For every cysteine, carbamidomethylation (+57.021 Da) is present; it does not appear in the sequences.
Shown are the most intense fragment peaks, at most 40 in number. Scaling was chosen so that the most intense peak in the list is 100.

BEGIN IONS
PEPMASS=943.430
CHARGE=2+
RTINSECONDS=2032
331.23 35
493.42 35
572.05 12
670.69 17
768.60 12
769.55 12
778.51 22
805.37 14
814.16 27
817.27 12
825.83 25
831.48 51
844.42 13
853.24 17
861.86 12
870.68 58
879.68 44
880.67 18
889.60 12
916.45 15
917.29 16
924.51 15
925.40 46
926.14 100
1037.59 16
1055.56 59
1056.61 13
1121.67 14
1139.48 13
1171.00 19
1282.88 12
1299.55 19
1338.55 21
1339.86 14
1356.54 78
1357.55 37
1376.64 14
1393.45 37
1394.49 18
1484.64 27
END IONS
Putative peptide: CVAAKGEDASECDKFAK
Match confidence: confident
Modifications: only the fixed ones
Calculated mass: 1884.8346 Da
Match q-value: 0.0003
Species: Phaseolus vulgaris
Precursor neutral mass: 1884.845 Da
Order taken from the database: C1-V2, E7-D8, A9-E11, C12-D13, K14-A16
What each peak is: y4 at 493.42, y6 at 768.60, y9 at 1055.56, y11 at 1299.55, y12 at 1356.54, y13 at 1484.64, y14(2+) at 778.51, y15(2+) at 814.16, b3 at 331.23, b8 at 831.48, b13 at 1393.45, b16(2+) at 870.68, y9-18 at 1037.59, y12-18 at 1338.55, b13-17 at 1376.64, y9 13C at 1056.61, y12 13C at 1357.55, b13 13C at 1394.49

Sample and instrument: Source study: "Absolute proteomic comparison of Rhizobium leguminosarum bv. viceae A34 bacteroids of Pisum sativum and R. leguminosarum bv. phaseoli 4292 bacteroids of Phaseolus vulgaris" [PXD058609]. Experimental condition: material: root nodule bacteroids. Protein cleavage by trypsin. Spectra were recorded on LTQ Orbitrap using CID fragmentation. Fragments were measured at unit resolution, so match them within 0.5 m/z.